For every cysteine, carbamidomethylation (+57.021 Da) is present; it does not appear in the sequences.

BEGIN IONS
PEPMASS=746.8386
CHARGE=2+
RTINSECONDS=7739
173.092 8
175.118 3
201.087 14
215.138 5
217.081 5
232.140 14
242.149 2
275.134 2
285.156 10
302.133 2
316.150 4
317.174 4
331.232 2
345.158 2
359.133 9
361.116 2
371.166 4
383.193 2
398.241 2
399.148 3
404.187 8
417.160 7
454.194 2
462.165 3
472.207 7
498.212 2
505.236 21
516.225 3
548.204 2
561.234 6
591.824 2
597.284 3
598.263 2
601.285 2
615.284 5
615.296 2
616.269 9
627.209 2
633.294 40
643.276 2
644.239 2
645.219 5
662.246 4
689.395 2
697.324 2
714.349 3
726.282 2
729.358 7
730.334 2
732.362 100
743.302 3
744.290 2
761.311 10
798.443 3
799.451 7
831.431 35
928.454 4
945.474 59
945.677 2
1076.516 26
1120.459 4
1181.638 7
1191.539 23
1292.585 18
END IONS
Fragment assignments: y1 +R (175.12) | y2 +G (232.14) | y4 +GD (404.19) | y5 +T (505.24) | y6 +Q (633.29) | y7 +V (732.36) | y8 +V (831.43) | y9 +N (945.47) | y10 +M (1076.52) | y11 +D (1191.54) | y12 +T (1292.59) | b2 +AE (201.09) | b3 +T (302.13) | b4 +D (417.16) | b5 +M (548.20) | b6 +N (662.25) | b7 +V (761.31) | y6-H2O (615.28) | y6-NH3 (616.27) | y7-H2O (714.35) | y9-NH3 (928.45) | b4-H2O (399.15) | b6-H2O (644.24) | b6-NH3 (645.22) | b7-H2O (743.30) | b7-NH3 (744.29) | a2 (173.09) | int(TD) (217.08) | int(MNV) (345.16) | int(DMN) (361.12) | int(TDMN) (462.17)
Assignment: AETDMNVVQTGDGR (very strong)
Mods: none
Calculated monoisotopic mass: 1491.6624 Da
Error: +0.2 ppm
Matched intensity: 79%
Bonds covered: 11 of 13
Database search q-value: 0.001
Protein's organism: Schaalia odontolytica
Neutral mass: 1491.663 Da
Order not fixed by the main ion series: A1-E2, G11-D12

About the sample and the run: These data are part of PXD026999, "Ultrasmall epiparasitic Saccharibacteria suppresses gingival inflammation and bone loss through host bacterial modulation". The analysed material came from Schaalia odontolytica. Sample details: material: cell wall; medium: brain heart infusion (BHI) broth; time: 24 h growth; extract: mutanolysin-released cell wall proteins. Enzymatic digestion was performed using trypsin. The experiment used Orbitrap Fusion as its mass spectrometer.